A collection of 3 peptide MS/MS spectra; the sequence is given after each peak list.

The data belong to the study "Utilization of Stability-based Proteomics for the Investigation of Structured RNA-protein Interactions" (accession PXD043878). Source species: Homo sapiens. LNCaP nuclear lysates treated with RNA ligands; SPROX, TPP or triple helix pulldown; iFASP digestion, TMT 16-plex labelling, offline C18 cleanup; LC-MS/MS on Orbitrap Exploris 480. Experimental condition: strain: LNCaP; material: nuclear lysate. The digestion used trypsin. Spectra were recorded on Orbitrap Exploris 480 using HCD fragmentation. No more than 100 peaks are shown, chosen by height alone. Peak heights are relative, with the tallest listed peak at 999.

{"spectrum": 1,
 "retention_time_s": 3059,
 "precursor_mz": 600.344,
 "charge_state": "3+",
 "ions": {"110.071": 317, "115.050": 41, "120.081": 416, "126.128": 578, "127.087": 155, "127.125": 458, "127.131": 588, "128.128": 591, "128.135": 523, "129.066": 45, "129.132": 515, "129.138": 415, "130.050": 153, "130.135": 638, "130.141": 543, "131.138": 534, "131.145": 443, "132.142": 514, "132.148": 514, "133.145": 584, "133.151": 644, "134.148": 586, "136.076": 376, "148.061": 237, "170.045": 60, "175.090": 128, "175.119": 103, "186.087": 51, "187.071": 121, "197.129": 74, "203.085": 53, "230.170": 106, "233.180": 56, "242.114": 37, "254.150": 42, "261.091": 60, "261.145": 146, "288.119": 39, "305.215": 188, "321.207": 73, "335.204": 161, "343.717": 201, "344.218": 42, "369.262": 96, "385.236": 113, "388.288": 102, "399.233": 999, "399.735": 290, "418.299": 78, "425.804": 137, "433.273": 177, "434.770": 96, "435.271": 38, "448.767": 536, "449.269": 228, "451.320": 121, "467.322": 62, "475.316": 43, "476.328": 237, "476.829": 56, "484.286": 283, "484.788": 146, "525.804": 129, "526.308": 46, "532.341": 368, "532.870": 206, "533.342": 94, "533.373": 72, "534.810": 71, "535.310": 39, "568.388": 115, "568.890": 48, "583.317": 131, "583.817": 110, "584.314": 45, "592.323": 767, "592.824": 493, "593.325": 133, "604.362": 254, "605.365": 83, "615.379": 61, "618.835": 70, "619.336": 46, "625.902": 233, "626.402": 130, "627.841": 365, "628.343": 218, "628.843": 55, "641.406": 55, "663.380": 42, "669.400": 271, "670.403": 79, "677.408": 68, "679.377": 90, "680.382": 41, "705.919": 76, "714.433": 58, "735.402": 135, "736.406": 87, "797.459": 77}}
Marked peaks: y1 = 148.061 | y2 = 261.145 | b1++ = 369.262 | b2++ = 425.804 | b3++ = 476.328 | b4++ = 532.870 | b5++ = 568.388 | b6++ = 625.902 | b7++ = 677.408 | b8++ = 705.919 | y1-H2O = 130.050 | b3-H2O++ = 467.322 | tag ion = 305.215 | reporter ion = 126.128 | reporter ion = 127.125 | reporter ion = 127.131 | reporter ion = 128.128 | reporter ion = 128.135 | reporter ion = 129.132 | reporter ion = 129.138 | reporter ion = 130.135 | reporter ion = 130.141 | reporter ion = 131.138 | reporter ion = 131.145 | reporter ion = 132.142 | reporter ion = 132.148 | reporter ion = 133.145 | reporter ion = 133.151 | reporter ion = 134.148 | b3++ isotope = 476.829 | b4++ isotope = 533.373 | b5++ isotope = 568.890 | b6++ isotope = 626.402
Top hit: [+304.2071]-K[+304.2071]ITIADCGQLE (confidence 0.99)
Mods: a TMTpro tag on the N-terminus and a TMTpro tag on K1
Molecular formula: C66[13C]14H137N15[15N]4O24S
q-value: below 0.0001

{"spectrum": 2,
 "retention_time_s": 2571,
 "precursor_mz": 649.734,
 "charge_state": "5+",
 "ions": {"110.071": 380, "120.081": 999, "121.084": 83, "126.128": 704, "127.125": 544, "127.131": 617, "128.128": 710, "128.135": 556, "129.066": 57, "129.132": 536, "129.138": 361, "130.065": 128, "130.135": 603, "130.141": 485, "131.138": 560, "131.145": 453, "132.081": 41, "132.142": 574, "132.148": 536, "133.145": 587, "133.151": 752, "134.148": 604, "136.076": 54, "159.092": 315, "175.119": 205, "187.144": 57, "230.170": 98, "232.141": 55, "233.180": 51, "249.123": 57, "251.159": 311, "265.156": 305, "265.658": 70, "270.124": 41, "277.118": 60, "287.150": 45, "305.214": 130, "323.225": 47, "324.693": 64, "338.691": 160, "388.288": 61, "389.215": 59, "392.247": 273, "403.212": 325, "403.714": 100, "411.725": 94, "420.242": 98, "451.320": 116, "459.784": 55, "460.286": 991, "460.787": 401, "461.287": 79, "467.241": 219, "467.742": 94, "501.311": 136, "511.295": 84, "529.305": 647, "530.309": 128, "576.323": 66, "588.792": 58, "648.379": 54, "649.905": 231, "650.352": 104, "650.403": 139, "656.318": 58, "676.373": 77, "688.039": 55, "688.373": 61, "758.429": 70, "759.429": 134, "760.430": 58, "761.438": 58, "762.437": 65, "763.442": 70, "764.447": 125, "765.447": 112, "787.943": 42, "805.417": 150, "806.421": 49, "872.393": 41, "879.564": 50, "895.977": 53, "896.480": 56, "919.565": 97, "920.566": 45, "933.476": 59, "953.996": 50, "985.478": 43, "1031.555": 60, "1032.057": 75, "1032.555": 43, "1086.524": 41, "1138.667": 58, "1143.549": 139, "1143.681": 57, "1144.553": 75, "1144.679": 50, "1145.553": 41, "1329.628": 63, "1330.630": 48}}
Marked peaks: y1 = 175.119 | y5 = 919.565 | y5++ = 460.286 | b1 = 392.247 | b2 = 529.305 | b2++ = 265.156 | b3 = 676.373 | b3++ = 338.691 | b4 = 805.417 | b4++ = 403.212 | b5 = 933.476 | b5++ = 467.241 | b7++ = 588.792 | y10-H2O++ = 759.429 | b2-H2O = 511.295 | a2 = 501.311 | internal FE-CO = 249.123 | internal FE = 277.118 | imm(H) = 110.071 | imm(F) = 120.081 | imm(W) = 159.092 | tag ion = 305.214 | reporter ion = 126.128 | reporter ion = 127.125 | reporter ion = 127.131 | reporter ion = 128.128 | reporter ion = 128.135 | reporter ion = 129.132 | reporter ion = 129.138 | reporter ion = 130.135 | reporter ion = 130.141 | reporter ion = 131.138 | reporter ion = 131.145 | reporter ion = 132.142 | reporter ion = 132.148 | reporter ion = 133.145 | reporter ion = 133.151 | reporter ion = 134.148 | imm(F) isotope = 121.084 | b2++ isotope = 265.658 | b4++ isotope = 403.714 | y5++ isotope = 460.787 | y5++ 2nd isotope = 461.287 | b5++ isotope = 467.742 | b2 isotope = 530.309 | b4 isotope = 806.421 | y5 isotope = 920.566
Top hit: [+304.2071]-SHFEQWGTLTDCVVM[+15.9949]RDPNTK[+304.2071]R (confidence 0.90)
Mods: a TMTpro tag on the N-terminus, oxidation on M15 and a TMTpro tag on K21
Molecular formula: C128[13C]14H224N36[15N]4O42S2
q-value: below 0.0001

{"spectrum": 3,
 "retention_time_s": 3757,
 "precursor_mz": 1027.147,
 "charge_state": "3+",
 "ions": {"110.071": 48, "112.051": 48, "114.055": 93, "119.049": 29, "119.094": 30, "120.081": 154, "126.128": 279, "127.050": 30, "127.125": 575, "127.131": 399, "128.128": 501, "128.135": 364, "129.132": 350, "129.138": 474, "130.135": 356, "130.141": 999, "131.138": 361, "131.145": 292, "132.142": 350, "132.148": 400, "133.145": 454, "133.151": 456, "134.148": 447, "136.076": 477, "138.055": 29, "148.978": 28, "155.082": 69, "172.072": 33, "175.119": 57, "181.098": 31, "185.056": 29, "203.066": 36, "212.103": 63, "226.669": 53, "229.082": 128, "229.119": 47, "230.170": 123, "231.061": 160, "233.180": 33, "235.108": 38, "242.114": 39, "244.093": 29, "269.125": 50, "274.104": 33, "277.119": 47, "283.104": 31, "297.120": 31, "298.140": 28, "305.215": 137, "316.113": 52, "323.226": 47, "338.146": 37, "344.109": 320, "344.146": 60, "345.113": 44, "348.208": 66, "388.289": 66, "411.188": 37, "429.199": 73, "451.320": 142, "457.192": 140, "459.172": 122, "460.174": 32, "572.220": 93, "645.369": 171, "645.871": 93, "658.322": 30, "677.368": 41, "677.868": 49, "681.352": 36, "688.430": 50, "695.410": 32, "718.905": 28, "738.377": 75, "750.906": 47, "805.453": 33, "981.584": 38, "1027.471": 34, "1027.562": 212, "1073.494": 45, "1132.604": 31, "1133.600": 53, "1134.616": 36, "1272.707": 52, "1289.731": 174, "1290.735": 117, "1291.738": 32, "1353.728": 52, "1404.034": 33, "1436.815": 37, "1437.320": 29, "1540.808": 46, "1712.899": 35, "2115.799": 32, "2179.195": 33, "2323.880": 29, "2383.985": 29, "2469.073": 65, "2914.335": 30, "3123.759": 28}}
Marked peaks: y1 = 451.320 | y6 = 981.584 | y9 = 1353.728 | y9++ = 677.368 | y10++ = 750.906 | b1 = 114.055 | b2 = 229.082 | b3 = 344.109 | b4 = 457.192 | b5 = 572.220 | y9-CH4SO = 1289.731 | y9-CH4SO++ = 645.369 | y10-CH4SO++ = 718.905 | a3 = 316.113 | a4 = 429.199 | internal GDA = 244.093 | internal TGD = 274.104 | internal DDL = 344.146 | internal DDLD = 459.172 | imm(F) = 120.081 | tag ion = 305.215 | reporter ion = 126.128 | reporter ion = 127.125 | reporter ion = 127.131 | reporter ion = 128.128 | reporter ion = 128.135 | reporter ion = 129.132 | reporter ion = 129.138 | reporter ion = 130.135 | reporter ion = 130.141 | reporter ion = 131.138 | reporter ion = 131.145 | reporter ion = 132.142 | reporter ion = 132.148 | reporter ion = 133.145 | reporter ion = 133.151 | reporter ion = 134.148 | b3 isotope = 345.113 | internal DDLD isotope = 460.174 | y9-CH4SO++ isotope = 645.871 | y9++ isotope = 677.868 | y9-CH4SO isotope = 1290.735 | y9-CH4SO 2nd isotope = 1291.738
Top hit: [+42.0106]-ADDLDFETGDAGASATFPM[+15.9949]QCSALRK[+304.2071] (confidence 0.90)
Mods: acetylation on the N-terminus, oxidation on M19 and a TMTpro tag on K26
Molecular formula: C124[13C]7H204N32[15N]2O47S2
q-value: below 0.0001